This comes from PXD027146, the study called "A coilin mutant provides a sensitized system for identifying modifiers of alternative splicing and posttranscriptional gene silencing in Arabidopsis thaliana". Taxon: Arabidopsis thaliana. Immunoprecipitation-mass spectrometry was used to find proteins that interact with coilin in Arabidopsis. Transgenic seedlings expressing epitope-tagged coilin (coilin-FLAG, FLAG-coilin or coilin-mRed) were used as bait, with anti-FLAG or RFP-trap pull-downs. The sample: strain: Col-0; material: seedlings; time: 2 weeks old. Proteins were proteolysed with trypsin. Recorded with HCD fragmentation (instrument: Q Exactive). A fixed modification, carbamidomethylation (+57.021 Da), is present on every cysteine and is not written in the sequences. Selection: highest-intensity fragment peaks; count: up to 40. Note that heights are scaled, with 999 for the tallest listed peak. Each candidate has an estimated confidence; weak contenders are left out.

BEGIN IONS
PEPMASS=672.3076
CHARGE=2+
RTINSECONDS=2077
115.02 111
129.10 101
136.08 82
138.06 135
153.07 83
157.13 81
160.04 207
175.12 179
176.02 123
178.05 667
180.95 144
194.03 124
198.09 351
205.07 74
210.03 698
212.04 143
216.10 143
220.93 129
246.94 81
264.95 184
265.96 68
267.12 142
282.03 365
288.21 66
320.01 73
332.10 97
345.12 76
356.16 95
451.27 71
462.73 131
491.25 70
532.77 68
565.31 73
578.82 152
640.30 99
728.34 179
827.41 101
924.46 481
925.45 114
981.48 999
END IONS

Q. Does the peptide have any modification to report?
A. Yep: oxidation on M4 and dioxidation on M8.

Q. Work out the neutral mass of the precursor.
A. 1342.601 Da [(m/z − 1.00728) × 2].

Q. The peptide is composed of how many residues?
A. Length: 12 residues.

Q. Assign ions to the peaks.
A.
* 175.12 = y1
* 288.21 = y2
* 451.27 = y3
* 565.31 = y4
* 728.34 = y5
* 827.41 = y6
* 924.46 = y7
* 462.73 = y7 2+
* 981.48 = y8
* 491.25 = y8 2+
* 216.10 = b3
* 198.09 = b3-H2O
* 345.12 = b4-H2O
* 356.16 = b5-CH4SO
* 205.07 = M[Oxidation]G internal
* 136.08 = immonium Y

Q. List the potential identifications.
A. GSAM[Oxidation]GPVM[Dioxidation]NYLR
Match probability: 0.90

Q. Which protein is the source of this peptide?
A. Coilin (COIL, Q8RWK8), residues 592 to 603.

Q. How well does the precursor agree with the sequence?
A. We calculate m/z 672.3078, so the error is -0.2 ppm.